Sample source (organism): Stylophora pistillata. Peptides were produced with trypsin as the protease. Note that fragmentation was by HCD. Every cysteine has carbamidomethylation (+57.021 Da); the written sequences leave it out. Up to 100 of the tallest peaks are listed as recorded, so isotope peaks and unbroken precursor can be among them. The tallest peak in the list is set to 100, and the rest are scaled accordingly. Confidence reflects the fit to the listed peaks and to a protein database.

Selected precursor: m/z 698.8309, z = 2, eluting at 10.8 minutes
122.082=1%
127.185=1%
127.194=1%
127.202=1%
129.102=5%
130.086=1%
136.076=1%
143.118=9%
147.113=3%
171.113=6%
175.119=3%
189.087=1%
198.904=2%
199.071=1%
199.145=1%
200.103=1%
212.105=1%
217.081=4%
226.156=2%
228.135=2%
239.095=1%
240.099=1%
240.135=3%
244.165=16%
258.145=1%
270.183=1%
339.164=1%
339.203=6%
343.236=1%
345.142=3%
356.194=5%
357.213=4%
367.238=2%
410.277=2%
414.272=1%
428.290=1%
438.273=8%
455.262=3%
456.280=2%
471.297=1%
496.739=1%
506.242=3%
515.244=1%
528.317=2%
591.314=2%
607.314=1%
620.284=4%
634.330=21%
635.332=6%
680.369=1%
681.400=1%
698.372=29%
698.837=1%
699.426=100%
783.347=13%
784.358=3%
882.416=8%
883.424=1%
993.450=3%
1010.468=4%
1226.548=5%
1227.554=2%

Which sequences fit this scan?
AVSEQVYNCQAK, 99%

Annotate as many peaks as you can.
[(147.11, "y1"), (506.24, "y4"), (620.28, "y5"), (783.35, "y6"), (882.42, "y7"), (1010.47, "y8"), (1226.55, "y10"), (171.11, "b2"), (258.15, "b3"), (515.24, "b5"), (129.10, "y1-18"), (130.09, "y1-17"), (993.45, "y8-17"), (240.14, "b3-18"), (143.12, "a2"), (345.14, "internal-SEQ"), (136.08, "imm Y"), (883.42, "y7 iso1"), (1227.55, "y10 iso1")]

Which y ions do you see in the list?
y1, y4, y5, y6, y7, y8 and y10.